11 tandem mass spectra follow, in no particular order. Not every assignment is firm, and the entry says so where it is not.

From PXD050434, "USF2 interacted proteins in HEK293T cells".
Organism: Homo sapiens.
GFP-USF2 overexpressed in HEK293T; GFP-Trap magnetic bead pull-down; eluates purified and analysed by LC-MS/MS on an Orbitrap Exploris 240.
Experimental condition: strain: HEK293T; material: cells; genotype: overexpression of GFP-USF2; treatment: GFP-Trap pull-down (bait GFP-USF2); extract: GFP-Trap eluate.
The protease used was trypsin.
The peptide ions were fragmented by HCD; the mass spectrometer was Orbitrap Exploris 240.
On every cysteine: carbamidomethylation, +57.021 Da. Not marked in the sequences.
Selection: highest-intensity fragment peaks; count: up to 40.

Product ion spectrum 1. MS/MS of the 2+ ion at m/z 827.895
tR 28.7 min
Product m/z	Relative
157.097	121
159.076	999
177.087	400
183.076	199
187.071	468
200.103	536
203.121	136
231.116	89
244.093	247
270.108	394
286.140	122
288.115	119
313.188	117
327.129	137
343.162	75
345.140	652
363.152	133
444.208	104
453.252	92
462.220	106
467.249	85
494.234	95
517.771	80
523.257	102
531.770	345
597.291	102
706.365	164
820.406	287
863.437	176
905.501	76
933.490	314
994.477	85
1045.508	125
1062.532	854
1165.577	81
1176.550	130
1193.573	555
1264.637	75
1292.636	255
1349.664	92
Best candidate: AQLQQHNLEMVGEGT [99%]
Calculated mass: 1653.7781 Da; Protein match: Upstream stimulatory factor 2 (USF2, Q15853); Organism: Homo sapiens; Residues the ladder does not order: A1-Q2, Q4-H6, G14-T15
Fragment matches:
159.076	y2-18
1062.532	b9
345.140	y4-18
1193.573	b10
200.103	b2
187.071	int GE
177.087	y2
531.770	b9^2+
933.490	b8
820.406	b7
1292.636	b11
244.093	int GEG
183.076	b2-17
706.365	b6
203.121	int MV-28
363.152	y4
1176.550	b10-17
1045.508	b9-17
286.140	int VGE
157.097	int VG
288.115	y3-18
313.188	b3
462.220	y5
444.208	y5-18
597.291	b10^2+
523.257	b9-17^2+
494.234	int HNLE
1349.664	b12
231.116	int MV
467.249	b8^2+
1165.577	a10
905.501	a8
343.162	int VGEG

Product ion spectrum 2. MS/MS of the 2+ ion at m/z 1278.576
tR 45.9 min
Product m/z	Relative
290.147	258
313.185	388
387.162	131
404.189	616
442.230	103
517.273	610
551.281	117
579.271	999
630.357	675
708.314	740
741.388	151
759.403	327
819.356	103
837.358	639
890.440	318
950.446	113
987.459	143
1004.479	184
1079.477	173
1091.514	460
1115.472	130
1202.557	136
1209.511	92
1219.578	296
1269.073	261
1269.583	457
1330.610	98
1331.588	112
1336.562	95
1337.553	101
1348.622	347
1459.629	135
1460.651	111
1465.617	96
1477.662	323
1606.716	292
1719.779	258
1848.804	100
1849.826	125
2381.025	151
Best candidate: IAQLEEELEEEQSNMELLNDR, carrying an aluminium ion in place of three protons (+23.958 Da) at an undetermined site [90%]
Protein match: Myosin-10 (MYH10, P35580); Organism: Homo sapiens
Fragment matches:
579.271	b5
708.314	b6
630.357	y5
837.358	b7
404.189	y3
517.273	y4
1091.514	y9
1269.583	p-18^2+
313.185	b3
1348.622	y11
759.403	y6
1477.662	y12
890.440	y7
1219.578	y10
1606.716	y13
290.147	y2
1719.779	y14
1004.479	y8
1079.477	b9
741.388	y6-18
987.459	y8-17
1202.557	y10-17
1459.629	y12-18
387.162	y3-17
551.281	a5
950.446	b8
1331.588	y11-17
1460.651	y12-17
819.356	b7-18
1337.553	b11
1848.804	y15
1330.610	y11-18
1465.617	b12

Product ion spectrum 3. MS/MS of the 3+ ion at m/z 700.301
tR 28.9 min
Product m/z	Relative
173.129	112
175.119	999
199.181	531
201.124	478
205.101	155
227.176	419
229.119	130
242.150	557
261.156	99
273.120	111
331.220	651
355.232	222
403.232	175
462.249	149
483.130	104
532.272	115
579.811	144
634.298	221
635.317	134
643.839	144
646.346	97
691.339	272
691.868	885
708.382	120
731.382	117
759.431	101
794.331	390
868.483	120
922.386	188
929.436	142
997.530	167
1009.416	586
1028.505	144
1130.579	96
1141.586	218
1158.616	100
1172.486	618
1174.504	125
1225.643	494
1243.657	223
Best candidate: DLDDIEDENEQLKQENK with an aluminium ion in place of three protons (+23.958 Da); the site is not settled [40%]
Fragment matches:
201.124	a2
229.119	b2
483.130	b4
759.431	y6
261.156	y2
646.346	y5
1130.579	y9

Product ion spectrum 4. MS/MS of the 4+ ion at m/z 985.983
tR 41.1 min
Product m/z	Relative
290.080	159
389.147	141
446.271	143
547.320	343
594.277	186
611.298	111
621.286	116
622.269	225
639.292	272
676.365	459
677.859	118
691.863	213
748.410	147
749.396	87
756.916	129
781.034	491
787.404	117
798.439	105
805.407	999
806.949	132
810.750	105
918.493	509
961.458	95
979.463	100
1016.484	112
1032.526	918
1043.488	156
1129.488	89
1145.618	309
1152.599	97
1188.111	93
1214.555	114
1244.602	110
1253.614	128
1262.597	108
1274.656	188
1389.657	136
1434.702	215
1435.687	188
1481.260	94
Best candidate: QMELHPDKPPILLVAGKDDM[Oxidation]EMCELNLEETGLTR selected as M+2 [60%]; QMELHPDKPPILLVAGKDDMEM[Oxidation]CELNLEETGLTR selected as M+2 [30%]
The site of the modification is ambiguous.
Protein match: Unconventional myosin-VI (MYO6, Q9UM54); Organism: Homo sapiens
Fragment matches, assuming the first:
805.407	y7
1032.526	y9
918.493	y8
676.365	y6
547.320	y5
1145.618	y10
639.292	b5
622.269	b5-17
1434.702	y12
691.863	b12-17^2+
1274.656	y11
290.080	int CE
748.410	b13-17^2+
446.271	y4
389.147	b3
756.916	b13^2+
787.404	y7-18
621.286	b5-18
611.298	a5
1244.602	b22-17^2+
979.463	b8
961.458	b8-18

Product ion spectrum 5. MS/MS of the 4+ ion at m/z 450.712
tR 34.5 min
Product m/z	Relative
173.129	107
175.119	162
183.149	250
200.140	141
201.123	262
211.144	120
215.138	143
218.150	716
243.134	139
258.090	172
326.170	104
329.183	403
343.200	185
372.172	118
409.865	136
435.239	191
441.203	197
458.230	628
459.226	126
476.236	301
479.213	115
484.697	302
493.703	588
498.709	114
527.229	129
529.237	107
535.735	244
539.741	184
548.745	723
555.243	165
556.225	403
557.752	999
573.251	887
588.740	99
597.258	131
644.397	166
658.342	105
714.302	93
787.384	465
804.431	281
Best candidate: KVDDDLGTIESLEEAK and a calcium ion in place of two protons (+37.947 Da), position not fixed by the fragments [40%]
Fragment matches:
557.752	y10^2+
573.251	b5
548.745	y10-18^2+
218.150	y2
458.230	b4
329.183	y3-18
556.225	b5-17
476.236	y4
201.123	y2-17
441.203	b4-17
343.200	b3
555.243	b5-18
215.138	int TI
200.140	y2-18
243.134	int LE
597.258	b11-18^2+
211.144	b2-17
529.237	y9^2+
658.342	y6-18
326.170	b3-17

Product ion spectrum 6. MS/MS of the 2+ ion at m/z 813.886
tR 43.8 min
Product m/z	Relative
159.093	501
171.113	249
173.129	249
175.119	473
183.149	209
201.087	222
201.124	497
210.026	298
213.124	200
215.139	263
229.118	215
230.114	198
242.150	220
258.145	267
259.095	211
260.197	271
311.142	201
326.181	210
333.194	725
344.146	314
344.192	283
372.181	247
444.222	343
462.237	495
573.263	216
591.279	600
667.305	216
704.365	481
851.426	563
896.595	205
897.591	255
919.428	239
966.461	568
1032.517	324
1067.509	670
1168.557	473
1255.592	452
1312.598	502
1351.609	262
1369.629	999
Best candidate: SGLGGSTTDFLEEWK [99%]
Calculated mass: 1625.7573 Da; Protein match: PRKC apoptosis WT1 regulator protein (PAWR, Q96IZ0); Organism: Homo sapiens; Residues the ladder does not order: S1-L3, W14-K15
Fragment matches:
1369.629	y12
333.194	y2
1067.509	y8
591.279	y4
966.461	y7
851.426	y6
1312.598	y11
159.093	W immonium
462.237	y3
704.365	y5
1168.557	y9
1255.592	y10
444.222	y3-18
258.145	b3
1351.609	y12-18
171.113	int GL
372.181	int LEE
573.263	y4-18
259.095	int EE

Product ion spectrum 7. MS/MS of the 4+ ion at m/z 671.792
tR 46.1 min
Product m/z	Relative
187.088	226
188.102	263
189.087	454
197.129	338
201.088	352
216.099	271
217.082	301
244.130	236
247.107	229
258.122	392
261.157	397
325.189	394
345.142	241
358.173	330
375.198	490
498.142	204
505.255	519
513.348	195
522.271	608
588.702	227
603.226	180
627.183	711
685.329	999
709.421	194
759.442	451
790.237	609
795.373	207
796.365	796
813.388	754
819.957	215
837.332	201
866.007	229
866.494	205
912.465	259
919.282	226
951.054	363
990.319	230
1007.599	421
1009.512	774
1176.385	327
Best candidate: SEQEEYEAEGIAWEPVQYFNNK, carrying an aluminium ion in place of three protons (+23.958 Da) at an undetermined site [90%]
Protein match: Unconventional myosin-Ic (MYO1C, O00159); Organism: Homo sapiens
Fragment matches:
685.329	y5
796.365	y6-17
1009.512	y8
813.388	y6
627.183	b5
790.237	b6
522.271	y4
505.255	y8^2+
375.198	y3
189.087	a2
261.157	y2
325.189	int PVQ
258.122	int AW
201.088	int EA
197.129	int PV
358.173	y3-17
1176.385	b10
217.082	b2
188.102	y3^2+
912.465	y7
345.142	b3
244.130	y2-17
990.319	b8
919.282	b7
498.142	b4

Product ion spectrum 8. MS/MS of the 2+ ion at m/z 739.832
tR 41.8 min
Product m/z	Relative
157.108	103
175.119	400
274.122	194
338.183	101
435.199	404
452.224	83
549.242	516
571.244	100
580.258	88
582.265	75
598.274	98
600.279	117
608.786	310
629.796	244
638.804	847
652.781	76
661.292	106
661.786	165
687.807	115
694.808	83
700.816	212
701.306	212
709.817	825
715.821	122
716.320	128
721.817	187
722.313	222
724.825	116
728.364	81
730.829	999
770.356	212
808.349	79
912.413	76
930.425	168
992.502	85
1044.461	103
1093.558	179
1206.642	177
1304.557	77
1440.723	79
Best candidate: SDLLLEGFNNYR and a calcium ion in place of two protons (+37.947 Da), position not fixed by the fragments [90%]
Protein match: Myosin-10 (MYH10, P35580); Organism: Homo sapiens
Fragment matches:
730.829	p-18^2+
638.804	y10^2+
549.242	y4-17
435.199	y3-17
175.119	y1
629.796	y10-18^2+
770.356	y6
687.807	y11-17^2+
157.108	y1-18
338.183	y2
452.224	y3
1304.557	b11
582.265	y9^2+

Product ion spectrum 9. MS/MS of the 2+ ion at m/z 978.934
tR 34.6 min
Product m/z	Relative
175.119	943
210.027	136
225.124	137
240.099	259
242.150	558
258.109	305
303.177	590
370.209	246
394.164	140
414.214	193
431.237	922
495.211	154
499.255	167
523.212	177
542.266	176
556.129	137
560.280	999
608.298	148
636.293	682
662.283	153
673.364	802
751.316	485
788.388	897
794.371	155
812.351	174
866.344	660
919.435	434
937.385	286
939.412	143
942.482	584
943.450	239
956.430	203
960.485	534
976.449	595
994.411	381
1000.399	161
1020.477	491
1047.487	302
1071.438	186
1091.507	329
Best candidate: LQQELDDATMDLEQQR, carrying an aluminium ion in place of three protons (+23.958 Da) at an undetermined site [90%]
Protein match: Myosin-14 (MYH14, Q7Z406); Organism: Homo sapiens
Fragment matches:
560.280	y4
175.119	y1
431.237	y3
788.388	y6
673.364	y5
636.293	b5
866.344	b7
303.177	y2
242.150	b2
1020.477	y8
751.316	b6
919.435	y7
1091.507	y9
258.109	int EQ
937.385	b8
240.099	int EQ-18
370.209	b3
414.214	y3-17
523.212	b4
542.266	y4-18
499.255	int LEQQ
495.211	a4
608.298	a5
225.124	b2-17

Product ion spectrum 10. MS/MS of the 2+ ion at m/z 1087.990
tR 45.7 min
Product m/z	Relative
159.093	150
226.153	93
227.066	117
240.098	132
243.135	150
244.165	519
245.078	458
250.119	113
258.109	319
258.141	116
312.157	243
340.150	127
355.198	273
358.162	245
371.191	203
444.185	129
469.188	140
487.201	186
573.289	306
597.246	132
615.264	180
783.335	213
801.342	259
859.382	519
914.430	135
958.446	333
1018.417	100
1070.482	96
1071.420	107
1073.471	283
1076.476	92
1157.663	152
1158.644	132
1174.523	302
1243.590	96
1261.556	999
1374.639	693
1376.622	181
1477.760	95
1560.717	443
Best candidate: EDIEQWLSTDVGNDAEEPK [99%]
Calculated mass: 2173.9651 Da; Protein match: Target of Myb1 membrane trafficking protein (TOM1, O60784); Organism: Homo sapiens; Residues the ladder does not order: E1-D2, G12-D14, A15-E17, P18-K19
Fragment matches:
1261.556	y12
1374.639	y13
244.165	y2
859.382	y8
245.078	b2
1560.717	y14
958.446	y9
258.109	int EQ
573.289	y5
1174.523	y11
1073.471	y10
355.198	y3-18
801.342	b6
358.162	b3
783.335	b6-18
371.191	int IEQ
487.201	b4
615.264	b5
159.093	W immonium
243.135	int IE
469.188	b4-18
914.430	b7
597.246	b5-18
240.098	int EQ-18
444.185	int EQW
340.150	b3-18
227.066	b2-18
226.153	y2-18

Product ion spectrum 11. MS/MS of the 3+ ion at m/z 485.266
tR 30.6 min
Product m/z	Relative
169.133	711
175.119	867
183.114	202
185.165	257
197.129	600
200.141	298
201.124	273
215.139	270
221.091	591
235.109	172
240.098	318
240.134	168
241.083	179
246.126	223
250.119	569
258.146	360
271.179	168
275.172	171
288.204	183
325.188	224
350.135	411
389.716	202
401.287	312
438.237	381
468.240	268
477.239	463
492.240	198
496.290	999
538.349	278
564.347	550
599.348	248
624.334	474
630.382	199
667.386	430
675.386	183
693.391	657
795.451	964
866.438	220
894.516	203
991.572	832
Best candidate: YGEIPVQEHLLR [99%]
Calculated mass: 1452.7725 Da; Protein match: Cytospin-A (SPECC1L, Q69YQ0); Organism: Homo sapiens; Residues the ladder does not order: Y1-G2
Fragment matches:
496.290	y8^2+
795.451	y6
175.119	y1
991.572	y8
169.133	int PV-28
197.129	int PV
221.091	b2
667.386	y5
350.135	b3
401.287	y3
538.349	y4
325.188	y5-18^2+
894.516	y7
389.716	y6-17^2+
288.204	y2
271.179	y2-17